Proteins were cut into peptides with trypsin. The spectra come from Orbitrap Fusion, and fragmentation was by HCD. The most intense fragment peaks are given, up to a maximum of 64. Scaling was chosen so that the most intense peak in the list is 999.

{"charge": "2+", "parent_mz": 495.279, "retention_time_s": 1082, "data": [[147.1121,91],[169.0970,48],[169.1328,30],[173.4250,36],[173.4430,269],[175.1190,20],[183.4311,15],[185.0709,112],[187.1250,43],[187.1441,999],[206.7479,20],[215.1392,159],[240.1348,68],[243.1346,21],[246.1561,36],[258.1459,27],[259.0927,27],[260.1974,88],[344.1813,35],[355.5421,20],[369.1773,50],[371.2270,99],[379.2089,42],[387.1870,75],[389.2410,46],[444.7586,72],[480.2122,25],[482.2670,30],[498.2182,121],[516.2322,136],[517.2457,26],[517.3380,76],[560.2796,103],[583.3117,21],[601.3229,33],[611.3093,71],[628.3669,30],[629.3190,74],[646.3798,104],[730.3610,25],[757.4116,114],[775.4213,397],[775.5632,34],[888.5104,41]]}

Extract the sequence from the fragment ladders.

Precursor m/z 495.279, charge 2+, neutral mass 988.543 Da.

y ladder, read from the C-terminal end, beginning with water plus a proton (19.018):
y1 147.1121: +128.0943 = K
y2 260.1974: +113.0853 = L/I
y3 389.2410: +129.0436 = E
y4 517.3380: +128.0970 = K
y5 646.3798: +129.0418 = E
y6 775.4213: +129.0415 = E
y7 888.5104: +113.0891 = L/I
Between the last y ion and the whole peptide (MH+): 101.04 = T

Starting from a proton (1.007), the b series reads from the N-terminus:
b2 215.1392: +214.1319 = possibly L/I + T (order not shown)
b3 344.1813: +129.0421 = E
b5 601.3229: +257.1416 = possibly E + K, or R + T (order not shown)
b6 730.3610: +129.0381 = E
(MH+ - H2O) less the final b ion: 241.18 = possibly K + L/I (order not shown)

The assignment is TLEEKELK, and calculation gives its mass as 988.544 Da. These steps cannot tell L from I.

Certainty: 99%
Assignments: y(1) at 147.11 | a(2) at 187.14 | b(2) at 215.14 | internal EK-H2O at 240.13 | internal LE at 243.13 | internal EK at 258.15 | internal EE at 259.09 | y(2) at 260.20 | b(3) at 344.18 | internal EEK-H2O at 369.18 | y(3)-H2O at 371.23 | y(6)-H2O²⁺ at 379.21 | internal EEK at 387.19 | y(3) at 389.24 | y(7)²⁺ at 444.76 | internal EEKE at 516.23 | y(4) at 517.34 | b(5)-H2O at 583.31 | b(5) at 601.32 | y(5)-H2O at 628.37 | y(5) at 646.38 | b(6) at 730.36 | y(6)-H2O at 757.41 | y(6) at 775.42 | y(7) at 888.51